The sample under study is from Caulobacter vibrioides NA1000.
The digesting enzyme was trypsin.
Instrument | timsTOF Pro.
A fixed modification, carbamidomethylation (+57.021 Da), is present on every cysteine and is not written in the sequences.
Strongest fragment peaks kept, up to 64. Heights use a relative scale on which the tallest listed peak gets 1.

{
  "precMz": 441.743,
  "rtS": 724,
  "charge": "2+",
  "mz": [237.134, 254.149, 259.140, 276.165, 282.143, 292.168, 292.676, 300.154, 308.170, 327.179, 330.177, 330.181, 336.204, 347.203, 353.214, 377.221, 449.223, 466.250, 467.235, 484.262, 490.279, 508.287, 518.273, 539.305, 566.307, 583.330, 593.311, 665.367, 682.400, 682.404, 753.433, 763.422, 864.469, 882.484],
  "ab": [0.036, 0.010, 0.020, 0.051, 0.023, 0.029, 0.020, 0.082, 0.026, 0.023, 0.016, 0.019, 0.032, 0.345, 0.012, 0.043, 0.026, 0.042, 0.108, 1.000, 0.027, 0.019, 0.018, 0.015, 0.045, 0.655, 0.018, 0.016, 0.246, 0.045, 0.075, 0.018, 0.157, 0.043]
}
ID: EAVVHATR - very high
Modified residues: none; Formula: C37H63N13O12; Intensity explained: 87%; Cleavages seen: 6 of 7; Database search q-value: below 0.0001; Species: Caulobacter vibrioides; Neutral mass: 881.471 Da; Order not fixed by the main ion series: T7-R8
Assigned peaks: 237.134 -> internal VH; 259.140 -> y2-NH3; 276.165 -> y2; 282.143 -> b3-H2O; 292.168 -> y5(2+); 300.154 -> b3; 308.170 -> internal VHA; 330.177 -> y3-NH3; 336.204 -> internal VVH; 347.203 -> y3; 377.221 -> y7(2+); 466.250 -> y4-H2O; 467.235 -> y4-NH3; 484.262 -> y4; 518.273 -> b5-H2O; 566.307 -> y5-NH3; 583.330 -> y5; 665.367 -> y6-NH3; 682.400 -> y6; 753.433 -> y7